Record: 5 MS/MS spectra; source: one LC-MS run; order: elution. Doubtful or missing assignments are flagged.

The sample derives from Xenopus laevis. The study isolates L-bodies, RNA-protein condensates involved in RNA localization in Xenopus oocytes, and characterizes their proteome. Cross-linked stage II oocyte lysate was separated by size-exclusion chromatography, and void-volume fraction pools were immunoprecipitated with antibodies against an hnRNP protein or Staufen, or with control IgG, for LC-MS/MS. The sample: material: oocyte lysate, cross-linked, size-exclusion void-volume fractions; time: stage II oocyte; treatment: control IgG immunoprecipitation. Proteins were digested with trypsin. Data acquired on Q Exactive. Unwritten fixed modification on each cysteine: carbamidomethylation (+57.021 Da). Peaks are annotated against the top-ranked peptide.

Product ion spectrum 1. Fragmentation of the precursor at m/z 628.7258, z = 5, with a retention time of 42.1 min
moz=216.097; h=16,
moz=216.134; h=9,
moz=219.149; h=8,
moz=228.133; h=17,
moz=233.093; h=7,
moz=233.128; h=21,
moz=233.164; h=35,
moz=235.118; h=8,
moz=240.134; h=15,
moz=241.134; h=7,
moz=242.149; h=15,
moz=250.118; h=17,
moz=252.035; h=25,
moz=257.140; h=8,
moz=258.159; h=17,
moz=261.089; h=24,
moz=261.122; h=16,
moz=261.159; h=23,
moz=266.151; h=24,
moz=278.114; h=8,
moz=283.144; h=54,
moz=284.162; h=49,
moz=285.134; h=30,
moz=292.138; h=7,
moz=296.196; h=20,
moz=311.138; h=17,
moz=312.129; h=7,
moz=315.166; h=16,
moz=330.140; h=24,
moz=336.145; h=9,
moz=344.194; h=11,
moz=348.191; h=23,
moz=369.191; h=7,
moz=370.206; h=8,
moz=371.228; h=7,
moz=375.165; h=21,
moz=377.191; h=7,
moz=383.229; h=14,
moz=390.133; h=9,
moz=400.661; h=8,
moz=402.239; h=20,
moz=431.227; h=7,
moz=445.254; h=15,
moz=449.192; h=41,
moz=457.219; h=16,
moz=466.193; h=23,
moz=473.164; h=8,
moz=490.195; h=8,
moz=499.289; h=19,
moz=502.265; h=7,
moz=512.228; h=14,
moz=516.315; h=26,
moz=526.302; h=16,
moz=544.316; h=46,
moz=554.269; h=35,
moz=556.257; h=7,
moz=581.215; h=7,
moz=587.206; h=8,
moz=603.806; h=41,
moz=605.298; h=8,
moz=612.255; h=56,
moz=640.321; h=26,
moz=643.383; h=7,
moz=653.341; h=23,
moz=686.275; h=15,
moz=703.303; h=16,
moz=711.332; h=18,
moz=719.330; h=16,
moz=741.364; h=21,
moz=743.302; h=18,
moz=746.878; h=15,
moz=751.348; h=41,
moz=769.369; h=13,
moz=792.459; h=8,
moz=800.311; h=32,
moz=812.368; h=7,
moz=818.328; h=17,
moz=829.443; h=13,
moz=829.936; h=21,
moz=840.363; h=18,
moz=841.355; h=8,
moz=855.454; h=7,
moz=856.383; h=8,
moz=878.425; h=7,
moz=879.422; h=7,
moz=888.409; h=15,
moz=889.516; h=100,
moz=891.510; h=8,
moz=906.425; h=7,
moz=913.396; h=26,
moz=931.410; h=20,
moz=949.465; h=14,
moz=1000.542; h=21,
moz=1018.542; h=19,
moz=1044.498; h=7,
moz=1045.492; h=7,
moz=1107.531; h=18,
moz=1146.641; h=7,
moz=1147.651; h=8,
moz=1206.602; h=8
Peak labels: y4 = 516.315; y6 +YL = 792.459; y7 +P = 889.516; y7^2 = 445.254; y8 +E = 1018.542; y9 +K = 1146.641; y13^2 = 829.443; b2 +FL = 261.159; b3 +S = 348.191; b5 +PV = 544.316; b6 +V = 643.383; y3-NH3 = 371.228; y4-NH3 = 499.289; y8-H2O = 1000.542; b5-H2O = 526.302; a2 = 233.164; int SPV-H2O = 266.151; int SPV = 284.162; int PVV = 296.196; int LQQ = 370.206; int PNY = 375.165; int SPVV = 383.229; int PNYD = 490.195; int PYLQ = 502.265; int HPNY = 512.228; int PNYHK = 640.321; int PNYDNV = 703.303; y9 M+1 = 1147.651
Top hit: FLSPVVPNYDNVHPNYHKEPYLQQLK
Confidence: 0.90
Other possibilities: none close
Monoisotopic mass: 3138.5927 Da
Bond coverage: 10 of 25
Precursor neutral mass: 3138.593 Da

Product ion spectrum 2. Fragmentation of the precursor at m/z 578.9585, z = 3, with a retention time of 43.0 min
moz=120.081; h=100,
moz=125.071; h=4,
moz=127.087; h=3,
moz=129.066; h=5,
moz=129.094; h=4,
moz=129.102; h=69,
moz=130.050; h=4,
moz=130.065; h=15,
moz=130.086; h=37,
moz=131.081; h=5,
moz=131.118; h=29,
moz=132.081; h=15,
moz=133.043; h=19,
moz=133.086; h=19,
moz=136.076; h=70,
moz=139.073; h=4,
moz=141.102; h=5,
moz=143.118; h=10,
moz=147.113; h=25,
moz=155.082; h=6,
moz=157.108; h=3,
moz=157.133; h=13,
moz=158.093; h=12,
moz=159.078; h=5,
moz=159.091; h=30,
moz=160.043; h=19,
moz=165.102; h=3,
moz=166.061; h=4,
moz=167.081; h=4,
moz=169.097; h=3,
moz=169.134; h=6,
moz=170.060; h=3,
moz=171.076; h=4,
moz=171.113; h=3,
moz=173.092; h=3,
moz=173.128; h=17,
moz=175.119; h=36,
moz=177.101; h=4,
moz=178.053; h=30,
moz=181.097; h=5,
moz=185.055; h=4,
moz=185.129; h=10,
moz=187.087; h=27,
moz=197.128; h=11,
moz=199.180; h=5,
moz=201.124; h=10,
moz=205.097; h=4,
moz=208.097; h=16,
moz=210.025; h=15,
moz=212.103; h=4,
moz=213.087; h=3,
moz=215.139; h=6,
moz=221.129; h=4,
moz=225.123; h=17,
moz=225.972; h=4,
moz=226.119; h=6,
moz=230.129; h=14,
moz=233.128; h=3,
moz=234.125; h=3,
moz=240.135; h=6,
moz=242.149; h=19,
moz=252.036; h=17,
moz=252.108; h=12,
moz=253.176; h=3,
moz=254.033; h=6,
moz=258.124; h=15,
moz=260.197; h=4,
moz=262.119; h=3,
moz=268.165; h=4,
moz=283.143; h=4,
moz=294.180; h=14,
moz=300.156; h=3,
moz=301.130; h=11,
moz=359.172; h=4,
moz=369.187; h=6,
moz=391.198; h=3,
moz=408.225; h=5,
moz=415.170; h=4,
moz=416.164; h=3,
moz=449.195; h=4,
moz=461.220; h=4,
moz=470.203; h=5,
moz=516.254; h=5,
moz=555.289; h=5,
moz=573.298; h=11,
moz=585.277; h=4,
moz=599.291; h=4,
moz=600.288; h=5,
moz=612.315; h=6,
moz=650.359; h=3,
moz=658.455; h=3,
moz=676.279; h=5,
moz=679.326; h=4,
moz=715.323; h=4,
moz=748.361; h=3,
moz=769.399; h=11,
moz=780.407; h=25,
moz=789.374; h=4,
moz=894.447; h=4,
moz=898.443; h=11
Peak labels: y1 +K = 147.113; y2 +F = 294.180; y3 +N = 408.225; y4 +F = 555.289; y5 +G = 612.315; y7 +PA = 780.407; y8 +N = 894.447; y9^2 +H = 516.254; b2 +LQ = 242.149; y1-H2O = 129.102; y1-NH3 = 130.086; y3-NH3 = 391.198; b2-NH3 = 225.123; int PAG = 226.119; int ALD = 300.156; int YHN = 415.170; imm(F) = 120.081; imm(Y) = 136.076
Top hit: LQALDYHNPAGFNFK
Confidence: 0.99
Other possibilities: none close
Monoisotopic mass: 1733.8526 Da
Bond coverage: 9 of 14
Precursor neutral mass: 1733.854 Da

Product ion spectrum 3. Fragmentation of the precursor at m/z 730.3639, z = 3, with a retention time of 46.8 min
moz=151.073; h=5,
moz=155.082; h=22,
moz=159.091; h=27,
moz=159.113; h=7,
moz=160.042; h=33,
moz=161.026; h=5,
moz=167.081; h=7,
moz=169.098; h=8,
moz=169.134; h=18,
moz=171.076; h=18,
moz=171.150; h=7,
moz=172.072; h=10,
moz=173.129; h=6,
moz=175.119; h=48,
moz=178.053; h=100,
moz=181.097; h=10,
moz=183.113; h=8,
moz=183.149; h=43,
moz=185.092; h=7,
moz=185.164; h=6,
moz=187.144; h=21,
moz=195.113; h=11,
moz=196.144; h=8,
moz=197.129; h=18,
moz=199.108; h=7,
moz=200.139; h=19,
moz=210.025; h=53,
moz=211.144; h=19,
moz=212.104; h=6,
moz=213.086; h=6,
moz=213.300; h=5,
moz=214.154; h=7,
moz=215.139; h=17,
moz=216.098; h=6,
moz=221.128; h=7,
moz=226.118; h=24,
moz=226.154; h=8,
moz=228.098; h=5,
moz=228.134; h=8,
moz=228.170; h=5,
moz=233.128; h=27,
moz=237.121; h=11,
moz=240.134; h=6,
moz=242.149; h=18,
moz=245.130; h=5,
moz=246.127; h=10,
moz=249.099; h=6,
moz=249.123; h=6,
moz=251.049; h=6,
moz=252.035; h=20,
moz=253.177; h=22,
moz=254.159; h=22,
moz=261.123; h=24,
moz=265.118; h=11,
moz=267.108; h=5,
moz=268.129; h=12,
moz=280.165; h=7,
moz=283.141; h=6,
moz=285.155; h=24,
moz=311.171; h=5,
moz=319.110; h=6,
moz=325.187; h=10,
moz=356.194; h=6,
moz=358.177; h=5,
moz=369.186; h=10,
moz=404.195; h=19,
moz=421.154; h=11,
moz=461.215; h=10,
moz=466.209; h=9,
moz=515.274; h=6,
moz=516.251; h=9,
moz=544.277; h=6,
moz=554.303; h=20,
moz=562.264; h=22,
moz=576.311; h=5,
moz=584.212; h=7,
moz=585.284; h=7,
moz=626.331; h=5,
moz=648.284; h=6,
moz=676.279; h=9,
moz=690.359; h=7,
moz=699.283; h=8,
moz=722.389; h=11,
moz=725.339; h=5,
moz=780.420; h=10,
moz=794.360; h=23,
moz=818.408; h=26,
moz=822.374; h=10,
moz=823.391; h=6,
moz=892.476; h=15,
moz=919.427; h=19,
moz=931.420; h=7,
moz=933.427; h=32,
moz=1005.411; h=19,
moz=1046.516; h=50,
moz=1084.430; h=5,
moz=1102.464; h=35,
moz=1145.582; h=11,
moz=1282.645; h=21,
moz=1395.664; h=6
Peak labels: y1 +R = 175.119; y5 = 576.311; y6 +N = 690.359; y7 +Q = 818.408; y8 +D = 933.427; y9 +L = 1046.516; y10 +V = 1145.582; y11 +H = 1282.645; b2 +IP = 211.144; b6 = 794.360; a2 = 183.149; int PPY = 358.177; int PYC = 421.154; int PYCY = 584.212
Top hit: IPPYCYIHVLDQNSNISR
Confidence: 0.99
Other possibilities: none close
Monoisotopic mass: 2188.0735 Da
Bond coverage: 10 of 17
Precursor neutral mass: 2188.070 Da

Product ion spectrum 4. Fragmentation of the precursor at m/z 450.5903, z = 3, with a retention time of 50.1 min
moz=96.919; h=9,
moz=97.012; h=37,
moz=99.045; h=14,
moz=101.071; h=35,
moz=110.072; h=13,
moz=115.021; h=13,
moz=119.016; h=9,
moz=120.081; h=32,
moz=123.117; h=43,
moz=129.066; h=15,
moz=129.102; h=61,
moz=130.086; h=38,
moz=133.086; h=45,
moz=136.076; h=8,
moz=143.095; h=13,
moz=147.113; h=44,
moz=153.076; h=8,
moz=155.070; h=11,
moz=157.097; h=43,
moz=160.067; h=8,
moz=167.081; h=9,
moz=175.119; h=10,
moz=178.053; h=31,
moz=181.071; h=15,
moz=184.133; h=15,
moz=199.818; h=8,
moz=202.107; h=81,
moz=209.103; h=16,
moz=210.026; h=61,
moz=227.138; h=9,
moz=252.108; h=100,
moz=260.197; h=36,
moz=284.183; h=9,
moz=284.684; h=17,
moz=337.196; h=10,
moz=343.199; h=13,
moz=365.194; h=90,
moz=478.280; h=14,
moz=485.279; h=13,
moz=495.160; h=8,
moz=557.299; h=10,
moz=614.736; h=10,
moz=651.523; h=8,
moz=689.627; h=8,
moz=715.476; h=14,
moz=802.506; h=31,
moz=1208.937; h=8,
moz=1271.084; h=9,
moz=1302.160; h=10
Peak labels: nothing assigned
Top hit: no peptide assigned
Precursor neutral mass: 1348.749 Da

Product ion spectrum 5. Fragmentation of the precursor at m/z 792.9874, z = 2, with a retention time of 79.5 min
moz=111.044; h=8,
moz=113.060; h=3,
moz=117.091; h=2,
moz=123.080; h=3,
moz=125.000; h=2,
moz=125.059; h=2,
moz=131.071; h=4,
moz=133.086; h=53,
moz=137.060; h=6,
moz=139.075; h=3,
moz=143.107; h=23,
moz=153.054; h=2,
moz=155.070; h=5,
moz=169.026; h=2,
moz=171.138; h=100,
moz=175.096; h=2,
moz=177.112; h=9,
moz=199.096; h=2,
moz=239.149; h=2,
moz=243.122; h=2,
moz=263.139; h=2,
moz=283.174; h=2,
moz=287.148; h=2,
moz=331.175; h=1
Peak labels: nothing assigned
Top hit: unknown
Precursor neutral mass: 1583.960 Da